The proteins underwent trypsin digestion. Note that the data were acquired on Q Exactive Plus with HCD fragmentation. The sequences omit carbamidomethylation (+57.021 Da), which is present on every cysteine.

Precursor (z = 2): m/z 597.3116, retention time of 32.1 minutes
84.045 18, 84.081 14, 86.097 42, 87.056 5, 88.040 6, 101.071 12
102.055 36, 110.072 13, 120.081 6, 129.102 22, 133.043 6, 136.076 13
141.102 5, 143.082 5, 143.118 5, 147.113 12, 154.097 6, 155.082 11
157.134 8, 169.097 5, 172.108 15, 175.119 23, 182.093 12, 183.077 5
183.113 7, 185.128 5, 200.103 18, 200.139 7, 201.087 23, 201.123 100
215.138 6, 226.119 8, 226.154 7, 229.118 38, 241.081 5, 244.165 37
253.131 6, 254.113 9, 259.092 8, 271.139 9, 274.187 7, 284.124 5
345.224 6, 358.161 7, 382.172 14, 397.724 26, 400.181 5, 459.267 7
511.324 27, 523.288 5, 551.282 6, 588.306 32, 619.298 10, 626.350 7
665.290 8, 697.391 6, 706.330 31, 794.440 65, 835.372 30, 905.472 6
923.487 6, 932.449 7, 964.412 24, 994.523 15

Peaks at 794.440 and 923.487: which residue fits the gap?
Difference 129.047, in line with glutamate (E) (residue mass 129.043).

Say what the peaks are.
147.113 -> y1; 244.165 -> y2; 511.324 -> y5; 626.350 -> y6; 697.391 -> y7; 794.440 -> y8; 397.724 -> y8++; 923.487 -> y9; 994.523 -> y10; 200.103 -> b2; 271.139 -> b3; 400.181 -> b4; 129.102 -> y1-H2O; 226.154 -> y2-H2O; 905.472 -> y9-H2O; 182.093 -> b2-H2O; 183.077 -> b2-NH3; 253.131 -> b3-H2O; 254.113 -> b3-NH3; 382.172 -> b4-H2O; 665.290 -> b7-H2O; 932.449 -> b10-H2O; 101.071 -> a1; 172.108 -> a2; 588.306 -> prec-H2O++; 141.102 -> int(PA-CO); 143.082 -> int(AA); 155.082 -> int(GP); 169.097 -> int(PA); 201.087 -> int(AE); 284.124 -> int(PAD); 551.282 -> int(PADGPL); 84.045 -> E-H2O immonium; 84.081 -> K-NH3 immonium; 86.097 -> L/I immonium; 88.040 -> D immonium; 102.055 -> E immonium

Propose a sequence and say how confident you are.
QAAEPADGPLPK [0.99]

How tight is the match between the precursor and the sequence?
The error is -0.1 ppm relative to the theoretical m/z of 597.3117.